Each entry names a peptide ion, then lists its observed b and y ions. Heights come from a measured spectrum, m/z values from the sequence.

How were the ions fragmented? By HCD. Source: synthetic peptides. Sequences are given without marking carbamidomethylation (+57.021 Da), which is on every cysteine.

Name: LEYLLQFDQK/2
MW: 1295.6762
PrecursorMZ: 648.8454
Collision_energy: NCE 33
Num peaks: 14
147.113 70 y1
243.134 999 b2
275.171 240 y2
389.708 20 y6++
390.198 160 y3
406.197 490 b3
519.281 90 b4
527.782 10 y8++
537.267 350 y4
665.325 320 y5
778.409 699 y6
891.493 320 y7
1054.557 549 y8
1183.599 90 y9

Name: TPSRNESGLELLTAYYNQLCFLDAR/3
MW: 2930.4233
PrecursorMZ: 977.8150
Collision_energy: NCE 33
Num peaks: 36
175.119 230 y1
246.156 999 y2
311.171 30 y5++
343.167 20 b6++
361.183 290 y3
415.194 50 b8++
442.241 30 b4
471.736 140 b9++
474.267 120 y4
536.257 619 b10++
556.284 30 b5
592.799 350 b11++
621.336 240 y5
649.341 60 b12++
685.326 90 b6
699.865 50 b13++
735.383 30 b14++
772.358 40 b7
781.366 529 y6
816.915 20 b15++
829.380 150 b8
894.450 410 y7
942.464 230 b9
1022.509 200 y8
1071.506 809 b10
1136.552 509 y9
1184.591 360 b11
1297.675 140 b12
1299.615 529 y10
1398.722 70 b13
1462.678 350 y11
1469.759 100 b14
1533.715 180 y12
1632.823 50 b15
1634.763 170 y13
1747.847 20 y14

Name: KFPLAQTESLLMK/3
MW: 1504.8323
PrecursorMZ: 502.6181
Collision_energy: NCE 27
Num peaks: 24
147.113 480 y1
276.171 160 b2
278.153 270 y2
279.176 150 b5++
343.205 40 b6++
373.223 100 b3
391.237 200 y3
393.729 80 b7++
411.225 130 y7++
475.255 90 y8++
486.307 739 b4
504.321 100 y4
557.345 609 b5
591.353 639 y5
614.850 30 b11++
615.842 80 y11++
680.371 160 b12++
685.403 230 b6
720.396 609 y6
786.451 80 b7
821.444 999 y7
949.502 100 y8
1002.525 80 b9
1115.609 20 b10

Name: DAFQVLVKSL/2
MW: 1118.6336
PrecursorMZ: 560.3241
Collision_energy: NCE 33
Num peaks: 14
132.102 140 y1
187.071 370 b2
219.134 340 y2
334.140 430 b3
347.229 999 y3
446.297 270 y4
462.198 330 b4
559.381 390 y5
561.267 320 b5
658.450 490 y6
674.351 190 b6
786.508 280 y7
933.577 100 y8
988.546 70 b9

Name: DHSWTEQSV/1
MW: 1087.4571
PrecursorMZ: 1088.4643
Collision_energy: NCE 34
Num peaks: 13
118.086 20 y1
205.118 30 y2
253.093 999 b2
333.177 50 y3
340.125 829 b3
526.204 180 b4
563.267 20 y5
627.252 140 b5
749.346 20 y6
756.295 160 b6
884.353 110 b7
971.385 50 b8
973.437 20 y8

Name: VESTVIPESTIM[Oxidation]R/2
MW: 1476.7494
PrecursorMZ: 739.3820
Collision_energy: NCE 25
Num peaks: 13
175.119 33 y1
229.118 65 b2
316.150 33 b3
417.198 65 b4
425.210 33 y7++
516.266 131 b5
623.318 33 y5
629.350 82 b6
849.413 999 y7
962.498 311 y8
1061.566 82 y9
1162.614 16 y10
1249.646 65 y11

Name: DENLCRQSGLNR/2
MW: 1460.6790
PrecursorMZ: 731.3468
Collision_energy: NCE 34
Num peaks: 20
175.119 280 y1
245.077 200 b2
289.162 50 y2
359.120 220 b3
402.246 30 y3
415.733 30 y7++
459.267 80 y4
472.204 60 b4
495.749 30 y8++
530.727 10 b9++
546.299 140 y5
552.291 40 y9++
609.312 390 y10++
673.833 999 y11++
788.336 60 b6
916.394 30 b7
1003.426 20 b8
1060.448 50 b9
1173.532 50 b10
1287.575 70 b11

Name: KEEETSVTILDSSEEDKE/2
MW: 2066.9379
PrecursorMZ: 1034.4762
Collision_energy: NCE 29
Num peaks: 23
258.145 301 b2
276.155 862 y2
387.187 301 b3
391.182 534 y3
516.230 342 b4
520.225 438 y4
617.278 301 b5
649.268 192 y5
704.310 287 b6
736.300 315 y6
803.378 903 b7
823.332 999 y7
904.426 698 b8
938.359 821 y8
960.950 233 b17++
1017.510 752 b9
1051.443 999 y9
1130.594 383 b10
1164.527 452 y10
1245.621 301 b11
1265.574 999 y11
1364.643 110 y12
1451.675 260 y13

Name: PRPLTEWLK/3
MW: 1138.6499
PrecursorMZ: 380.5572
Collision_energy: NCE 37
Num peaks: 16
127.584 20 b2++
147.113 440 y1
176.111 20 b3++
232.653 30 b4++
254.161 999 b2
260.197 320 y2
338.687 10 y5++
351.214 100 b3
395.229 20 y6++
446.276 140 y3
464.298 360 b4
565.346 60 b5
575.319 60 y4
676.366 90 y5
694.388 180 b6
880.468 20 b7